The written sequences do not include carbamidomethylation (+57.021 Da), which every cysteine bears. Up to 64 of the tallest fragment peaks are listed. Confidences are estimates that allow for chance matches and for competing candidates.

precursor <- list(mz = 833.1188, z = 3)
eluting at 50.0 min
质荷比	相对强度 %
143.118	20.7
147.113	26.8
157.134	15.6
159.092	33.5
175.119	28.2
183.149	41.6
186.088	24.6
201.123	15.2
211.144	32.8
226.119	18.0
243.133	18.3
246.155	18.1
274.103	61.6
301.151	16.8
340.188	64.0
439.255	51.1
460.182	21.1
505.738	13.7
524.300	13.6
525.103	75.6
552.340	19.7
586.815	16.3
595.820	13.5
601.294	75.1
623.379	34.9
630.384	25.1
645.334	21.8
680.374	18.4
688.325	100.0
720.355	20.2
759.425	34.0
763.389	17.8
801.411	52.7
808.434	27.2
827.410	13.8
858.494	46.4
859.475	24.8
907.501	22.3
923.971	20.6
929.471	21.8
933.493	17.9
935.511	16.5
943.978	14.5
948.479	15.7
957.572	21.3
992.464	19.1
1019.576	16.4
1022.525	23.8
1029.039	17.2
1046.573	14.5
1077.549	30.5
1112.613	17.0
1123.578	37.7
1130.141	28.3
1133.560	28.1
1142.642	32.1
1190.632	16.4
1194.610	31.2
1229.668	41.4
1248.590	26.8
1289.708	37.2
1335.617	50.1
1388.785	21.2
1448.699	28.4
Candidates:
1. IHDHLFIGLSGLATDVQTLYQR 0.99
Mass error: +8.8 ppm | Intensity explained: 15% | Measured neutral mass: 2496.335 Da
Matched peaks:
* 175.119 = y1
* 680.374 = y5
* 808.434 = y6
* 907.501 = y7
* 1022.525 = y8
* 1123.578 = y9
* 1194.610 = y10
* 763.389 = b6
* 933.493 = b8
* 1046.573 = b9
* 1190.632 = b11
* 595.820 = b11++
* 586.815 = b11-H2O++

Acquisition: Derived from Arabidopsis thaliana. The sample: strain: Columbia-0; material: germinating seeds; genotype: wild type; extract: total protein, chloroform/methanol precipitation, tryptic digest. Cleavage enzyme: trypsin. The instrument was Q Exactive HF, and the fragmentation method was HCD.